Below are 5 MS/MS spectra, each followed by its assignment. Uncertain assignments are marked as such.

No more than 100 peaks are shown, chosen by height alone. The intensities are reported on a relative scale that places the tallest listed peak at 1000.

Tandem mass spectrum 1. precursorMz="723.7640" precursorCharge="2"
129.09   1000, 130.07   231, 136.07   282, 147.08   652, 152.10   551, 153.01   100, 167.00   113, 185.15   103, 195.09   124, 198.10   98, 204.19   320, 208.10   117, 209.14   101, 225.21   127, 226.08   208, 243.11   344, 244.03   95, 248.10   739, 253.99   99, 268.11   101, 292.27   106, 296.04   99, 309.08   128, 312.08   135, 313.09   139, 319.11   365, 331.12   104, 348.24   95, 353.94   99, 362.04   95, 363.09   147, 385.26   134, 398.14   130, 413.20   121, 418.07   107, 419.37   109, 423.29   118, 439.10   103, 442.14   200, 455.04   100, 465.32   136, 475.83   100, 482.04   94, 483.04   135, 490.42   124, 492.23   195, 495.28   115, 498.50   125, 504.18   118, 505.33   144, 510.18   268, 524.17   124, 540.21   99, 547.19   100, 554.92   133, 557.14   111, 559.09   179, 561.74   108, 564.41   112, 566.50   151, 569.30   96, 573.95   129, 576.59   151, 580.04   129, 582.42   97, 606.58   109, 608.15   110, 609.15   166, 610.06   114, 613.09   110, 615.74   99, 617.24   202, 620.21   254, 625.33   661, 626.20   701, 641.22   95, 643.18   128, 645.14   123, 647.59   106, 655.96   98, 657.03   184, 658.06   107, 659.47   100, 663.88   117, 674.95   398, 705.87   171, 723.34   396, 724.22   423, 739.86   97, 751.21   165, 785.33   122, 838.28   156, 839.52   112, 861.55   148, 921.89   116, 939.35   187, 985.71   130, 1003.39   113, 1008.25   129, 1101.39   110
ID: KNS(+79.97)TSGS(+79.97)DFDTK
Confidence in the match: toss-up, 60%
Alternatives: KNS(+79.97)TS(+79.97)GSDFDTK [long shot, 30%]
The site of the modification is ambiguous.
Taxon: Mus musculus | Measured neutral mass: 1445.513 Da
Assigned peaks, assuming the first: 129.09 y1-H2O, 248.10 y2, 625.33 y5, 147.08 y1, 674.95 parent-H3PO4²⁺, 243.11 b2, 510.18 y4, 226.08 b2-NH3, 492.23 y4-H2O, 939.35 y9-H3PO4, 751.21 y7-H3PO4, 838.28 y8-H3PO4, 363.09 y3, 312.08 b3-H3PO4, 413.20 b4-H3PO4, 557.14 b6-H3PO4, 1101.39 b10-H3PO4

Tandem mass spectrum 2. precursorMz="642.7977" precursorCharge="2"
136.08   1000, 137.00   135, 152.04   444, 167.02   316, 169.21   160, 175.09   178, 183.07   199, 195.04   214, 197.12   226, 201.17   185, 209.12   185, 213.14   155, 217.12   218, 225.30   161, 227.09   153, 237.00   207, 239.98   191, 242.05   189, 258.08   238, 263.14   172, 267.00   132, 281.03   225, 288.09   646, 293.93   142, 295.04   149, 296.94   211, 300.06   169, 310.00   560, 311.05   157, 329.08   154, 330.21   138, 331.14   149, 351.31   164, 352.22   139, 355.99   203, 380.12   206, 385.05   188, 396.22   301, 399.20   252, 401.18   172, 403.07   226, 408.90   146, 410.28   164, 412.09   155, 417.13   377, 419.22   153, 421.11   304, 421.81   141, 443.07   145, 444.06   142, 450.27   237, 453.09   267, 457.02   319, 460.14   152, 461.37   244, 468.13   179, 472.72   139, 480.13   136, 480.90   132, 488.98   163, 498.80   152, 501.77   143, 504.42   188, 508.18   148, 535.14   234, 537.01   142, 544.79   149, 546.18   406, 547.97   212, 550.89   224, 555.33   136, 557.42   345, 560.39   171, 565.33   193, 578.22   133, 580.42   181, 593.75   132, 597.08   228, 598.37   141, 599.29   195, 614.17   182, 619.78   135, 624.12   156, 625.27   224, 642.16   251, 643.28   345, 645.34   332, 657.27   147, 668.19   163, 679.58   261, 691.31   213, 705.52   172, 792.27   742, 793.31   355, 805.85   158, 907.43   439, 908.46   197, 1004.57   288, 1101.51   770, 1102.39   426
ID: LS(+79.97)PDFVEELR
Confidence in the match: near certain, 99%
Measured neutral mass: 1283.581 Da
Assigned peaks: 792.27 y6, 288.09 y2, 907.43 y7, 546.18 y4, 417.13 y3, 793.31 y6 M+1, 645.34 y5, 1004.57 y8, 281.03 b2, 183.07 b2-H3PO4, 908.46 y7 M+1, 175.09 y1, 593.75 parent-H3PO4²⁺

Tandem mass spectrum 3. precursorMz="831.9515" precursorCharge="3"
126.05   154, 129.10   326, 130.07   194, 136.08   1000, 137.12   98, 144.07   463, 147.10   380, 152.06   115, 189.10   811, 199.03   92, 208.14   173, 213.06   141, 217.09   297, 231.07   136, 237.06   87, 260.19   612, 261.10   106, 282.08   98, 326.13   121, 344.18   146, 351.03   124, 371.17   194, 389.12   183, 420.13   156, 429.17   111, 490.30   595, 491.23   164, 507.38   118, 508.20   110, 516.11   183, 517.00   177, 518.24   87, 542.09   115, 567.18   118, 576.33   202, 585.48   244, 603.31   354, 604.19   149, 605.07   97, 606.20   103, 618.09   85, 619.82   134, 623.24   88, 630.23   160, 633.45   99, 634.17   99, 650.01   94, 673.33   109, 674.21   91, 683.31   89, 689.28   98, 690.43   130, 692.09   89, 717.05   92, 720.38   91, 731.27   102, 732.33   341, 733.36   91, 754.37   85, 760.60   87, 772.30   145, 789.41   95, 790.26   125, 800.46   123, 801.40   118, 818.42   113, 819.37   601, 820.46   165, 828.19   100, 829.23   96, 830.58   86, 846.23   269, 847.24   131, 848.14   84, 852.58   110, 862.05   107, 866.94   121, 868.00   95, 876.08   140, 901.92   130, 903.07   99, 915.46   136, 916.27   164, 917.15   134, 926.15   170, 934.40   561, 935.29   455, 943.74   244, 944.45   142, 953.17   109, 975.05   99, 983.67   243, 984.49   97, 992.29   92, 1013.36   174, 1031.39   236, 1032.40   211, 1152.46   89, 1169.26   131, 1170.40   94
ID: DTYS(+79.97)DRS(+79.97)GSS(+79.97)S(+79.97)PDSEITELK
Confidence in the match: long shot, 35%
Alternatives: DTYS(+79.97)DRS(+79.97)GS(+79.97)SS(+79.97)PDSEITELK [long shot, 25%]; DTYS(+79.97)DRSGS(+79.97)S(+79.97)S(+79.97)PDSEITELK [long shot, 15%]; DTYS(+79.97)DRS(+79.97)GS(+79.97)S(+79.97)SPDSEITELK [long shot, 10%]
The site of the modification is ambiguous.
Measured neutral mass: 2492.833 Da
Assigned peaks, assuming the first: 136.08 Y immonium, 189.10 a2, 260.19 y2, 819.37 y7, 490.30 y4, 934.40 y8, 147.10 y1, 603.31 y5, 732.33 y6, 129.10 y1-H2O, 217.09 b2, 1031.39 y9, 371.17 y3-H2O, 389.12 y3, 820.46 y7 M+1, 491.23 y4 M+1, 604.19 y5 M+1, 790.26 a6 or y14-H3PO4²⁺, 199.03 b2-H2O, 733.36 y6 M+1, 683.31 y11²⁺ or b11-H3PO4²⁺

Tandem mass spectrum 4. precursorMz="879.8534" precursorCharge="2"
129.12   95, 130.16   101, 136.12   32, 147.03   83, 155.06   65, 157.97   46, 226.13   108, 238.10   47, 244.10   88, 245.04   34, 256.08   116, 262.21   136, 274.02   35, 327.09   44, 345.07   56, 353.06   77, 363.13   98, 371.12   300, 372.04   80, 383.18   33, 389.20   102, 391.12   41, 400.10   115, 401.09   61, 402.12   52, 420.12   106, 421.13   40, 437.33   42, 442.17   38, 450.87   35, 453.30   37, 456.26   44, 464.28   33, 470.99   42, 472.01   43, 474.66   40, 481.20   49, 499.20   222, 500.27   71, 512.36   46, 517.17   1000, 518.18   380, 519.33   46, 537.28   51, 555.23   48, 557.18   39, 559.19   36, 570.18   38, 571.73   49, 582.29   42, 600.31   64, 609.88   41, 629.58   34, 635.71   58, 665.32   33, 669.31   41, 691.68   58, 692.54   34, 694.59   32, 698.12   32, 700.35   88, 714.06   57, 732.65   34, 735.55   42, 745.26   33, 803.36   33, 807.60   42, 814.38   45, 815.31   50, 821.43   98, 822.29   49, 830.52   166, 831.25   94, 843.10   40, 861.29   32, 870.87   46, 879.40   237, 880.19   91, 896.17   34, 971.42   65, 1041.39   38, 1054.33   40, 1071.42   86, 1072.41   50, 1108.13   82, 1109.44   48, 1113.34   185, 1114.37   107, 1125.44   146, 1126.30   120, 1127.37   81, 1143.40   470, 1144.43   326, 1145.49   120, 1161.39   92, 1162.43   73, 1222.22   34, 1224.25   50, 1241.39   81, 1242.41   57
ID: no reliable match
Measured neutral mass: 1757.692 Da

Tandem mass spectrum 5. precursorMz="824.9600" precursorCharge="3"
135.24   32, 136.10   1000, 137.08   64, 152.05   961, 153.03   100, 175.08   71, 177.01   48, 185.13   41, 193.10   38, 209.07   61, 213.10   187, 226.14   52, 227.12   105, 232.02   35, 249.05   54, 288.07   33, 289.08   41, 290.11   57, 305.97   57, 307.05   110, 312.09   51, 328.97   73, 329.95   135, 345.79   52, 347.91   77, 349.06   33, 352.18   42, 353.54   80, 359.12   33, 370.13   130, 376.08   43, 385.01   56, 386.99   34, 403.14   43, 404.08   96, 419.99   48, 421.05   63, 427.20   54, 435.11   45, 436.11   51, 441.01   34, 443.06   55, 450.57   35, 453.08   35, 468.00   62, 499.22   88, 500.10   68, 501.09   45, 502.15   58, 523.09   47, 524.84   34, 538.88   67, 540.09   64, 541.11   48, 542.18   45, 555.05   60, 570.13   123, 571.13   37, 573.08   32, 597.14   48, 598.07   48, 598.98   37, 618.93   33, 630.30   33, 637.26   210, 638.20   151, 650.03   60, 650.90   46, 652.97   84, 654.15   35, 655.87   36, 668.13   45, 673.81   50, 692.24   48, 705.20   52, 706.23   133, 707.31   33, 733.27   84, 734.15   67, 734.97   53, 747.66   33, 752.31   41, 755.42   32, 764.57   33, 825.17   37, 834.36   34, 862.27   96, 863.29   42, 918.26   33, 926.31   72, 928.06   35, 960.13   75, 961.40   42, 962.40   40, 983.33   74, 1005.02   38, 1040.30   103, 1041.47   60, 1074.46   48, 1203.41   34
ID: S(+79.97)YHEAYEPDYGGGYS(+79.97)PSYDR
Confidence in the match: near certain, 99%
Taxon: Mus musculus | Measured neutral mass: 2471.858 Da
Assigned peaks: 136.10 Y immonium, 637.26 y5, 706.23 y6-H3PO4, 370.13 b3-H3PO4, 570.13 b5-H3PO4 or y10²⁺, 227.12 y3²⁺, 1040.30 y10-H3PO4 or b8-NH3, 862.27 b7-H3PO4, 499.22 b4-H3PO4, 733.27 b6-H3PO4, 353.54 y6-H3PO4²⁺, 983.33 y9-H3PO4, 926.31 y8-H3PO4, 175.08 y1, 468.00 b3, 290.11 y2, 597.14 b4, 1074.46 b9-H3PO4, 863.29 b7-H3PO4 M+1, 707.31 y6-H3PO4 M+1, 918.26 b16-H3PO4²⁺

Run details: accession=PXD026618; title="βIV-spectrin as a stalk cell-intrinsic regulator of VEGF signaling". Material from Mus musculus was analysed. The study asks how the cytoskeletal protein betaIV-spectrin regulates sprouting angiogenesis and VEGF receptor 2 signaling. Proteomes and phosphoproteomes of control and betaIV-spectrin knockdown (shRNA) mouse embryonic endothelial cells were compared by label-free LC-MS/MS. Mass spectrometer: Orbitrap Fusion Lumos. Fragment tolerance: 0.5 m/z.